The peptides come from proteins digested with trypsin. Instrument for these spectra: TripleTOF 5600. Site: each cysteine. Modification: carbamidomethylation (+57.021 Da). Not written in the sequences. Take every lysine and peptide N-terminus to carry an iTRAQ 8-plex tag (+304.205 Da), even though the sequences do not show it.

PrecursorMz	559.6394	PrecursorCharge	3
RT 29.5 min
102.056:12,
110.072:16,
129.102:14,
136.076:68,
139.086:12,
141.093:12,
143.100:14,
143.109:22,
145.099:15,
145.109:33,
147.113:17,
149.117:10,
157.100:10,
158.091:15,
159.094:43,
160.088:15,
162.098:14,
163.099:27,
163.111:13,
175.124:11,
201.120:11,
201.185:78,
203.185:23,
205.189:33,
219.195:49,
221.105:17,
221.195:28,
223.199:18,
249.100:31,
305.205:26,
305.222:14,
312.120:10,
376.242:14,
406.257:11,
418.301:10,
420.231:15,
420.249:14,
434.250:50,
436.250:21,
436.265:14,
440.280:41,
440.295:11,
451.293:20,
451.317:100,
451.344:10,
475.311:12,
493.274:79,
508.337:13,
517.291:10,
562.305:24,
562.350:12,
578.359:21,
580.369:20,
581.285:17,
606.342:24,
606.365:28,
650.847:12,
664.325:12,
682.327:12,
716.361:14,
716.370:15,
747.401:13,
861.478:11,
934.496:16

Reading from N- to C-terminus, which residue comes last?
Lysine, written K.

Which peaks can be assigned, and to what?
- E immonium, 102.056
- Y immonium, 136.076
- b1, 436.250
- y1, 451.317
- b2, 493.274
- y2-H2O, 562.350
- a3, 578.359
- y2, 580.369
- b3, 606.365
- b6, 934.496

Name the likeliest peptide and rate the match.
MGIVNDYEK (0.99)

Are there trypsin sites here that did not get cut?
The peptide contains none.